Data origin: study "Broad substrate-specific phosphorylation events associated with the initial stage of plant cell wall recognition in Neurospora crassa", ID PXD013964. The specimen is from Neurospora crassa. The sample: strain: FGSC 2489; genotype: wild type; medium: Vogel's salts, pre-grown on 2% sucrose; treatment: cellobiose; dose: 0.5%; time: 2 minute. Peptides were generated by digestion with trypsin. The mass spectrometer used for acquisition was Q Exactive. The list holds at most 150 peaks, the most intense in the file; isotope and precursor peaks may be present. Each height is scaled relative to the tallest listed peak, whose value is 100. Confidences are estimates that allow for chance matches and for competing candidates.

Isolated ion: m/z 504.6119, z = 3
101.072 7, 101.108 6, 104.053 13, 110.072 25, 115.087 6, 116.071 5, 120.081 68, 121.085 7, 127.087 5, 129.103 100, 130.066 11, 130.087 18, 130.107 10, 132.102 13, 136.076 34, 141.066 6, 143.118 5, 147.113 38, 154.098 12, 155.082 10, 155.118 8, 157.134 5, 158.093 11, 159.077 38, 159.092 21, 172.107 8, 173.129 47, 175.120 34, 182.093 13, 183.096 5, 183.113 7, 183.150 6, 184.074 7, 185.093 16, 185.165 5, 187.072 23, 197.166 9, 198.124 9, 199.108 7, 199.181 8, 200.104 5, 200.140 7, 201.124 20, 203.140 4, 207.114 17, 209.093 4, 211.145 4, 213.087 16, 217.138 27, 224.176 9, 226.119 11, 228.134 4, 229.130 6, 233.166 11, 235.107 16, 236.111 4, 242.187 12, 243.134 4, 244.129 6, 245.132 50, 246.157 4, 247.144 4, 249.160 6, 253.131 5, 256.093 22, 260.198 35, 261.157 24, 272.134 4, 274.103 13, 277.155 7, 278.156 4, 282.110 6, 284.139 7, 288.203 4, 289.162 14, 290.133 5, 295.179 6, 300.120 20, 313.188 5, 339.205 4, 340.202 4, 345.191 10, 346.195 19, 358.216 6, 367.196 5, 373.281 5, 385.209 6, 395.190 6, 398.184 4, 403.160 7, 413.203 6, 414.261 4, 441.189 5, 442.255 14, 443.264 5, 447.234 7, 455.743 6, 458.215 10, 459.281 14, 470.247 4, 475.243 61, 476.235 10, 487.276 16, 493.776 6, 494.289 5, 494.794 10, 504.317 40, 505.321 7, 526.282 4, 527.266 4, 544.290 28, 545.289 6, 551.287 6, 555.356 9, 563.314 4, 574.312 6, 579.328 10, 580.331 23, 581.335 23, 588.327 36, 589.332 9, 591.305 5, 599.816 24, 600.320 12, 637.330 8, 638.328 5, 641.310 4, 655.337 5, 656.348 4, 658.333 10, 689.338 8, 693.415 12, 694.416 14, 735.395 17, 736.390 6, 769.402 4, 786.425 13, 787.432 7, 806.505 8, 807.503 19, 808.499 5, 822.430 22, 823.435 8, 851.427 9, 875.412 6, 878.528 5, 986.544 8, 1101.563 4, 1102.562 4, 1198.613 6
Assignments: 147.113 -> y1 +K, 261.157 -> y2 +N, 447.234 -> y3 +W, 544.290 -> y4 +P, 658.333 -> y5 +N, 786.425 -> y6 +K, 986.544 -> y8 +SI, 493.776 -> y8^2, 1101.563 -> y9 +D, 551.287 -> y9^2, 599.816 -> y10^2 +P, 201.124 -> b2 +LS, 129.103 -> y1-H2O, 130.087 -> y1-NH3, 244.129 -> y2-NH3, 526.282 -> y4-H2O, 527.266 -> y4-NH3, 641.310 -> y5-NH3, 769.402 -> y6-NH3, 591.305 -> y10-NH3^2, 183.113 -> b2-H2O, 173.129 -> a2, 101.108 -> imm K, 159.092 -> imm W, 130.107 -> y1-H2O M+1, 545.289 -> y4 M+1, 600.320 -> y10^2 M+1, 787.432 -> y6 M+1, 1102.562 -> y9 M+1
Match: LSIPDSIKNPWNK (firm, 99%)
Monoisotopic mass: 1510.8144 Da
Precursor mass error: -0.3 ppm
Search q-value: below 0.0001
Protein: Uncharacterized protein (NCU03554, Q7RWQ3)
Species: Neurospora crassa
Observed mass: 1510.814 Da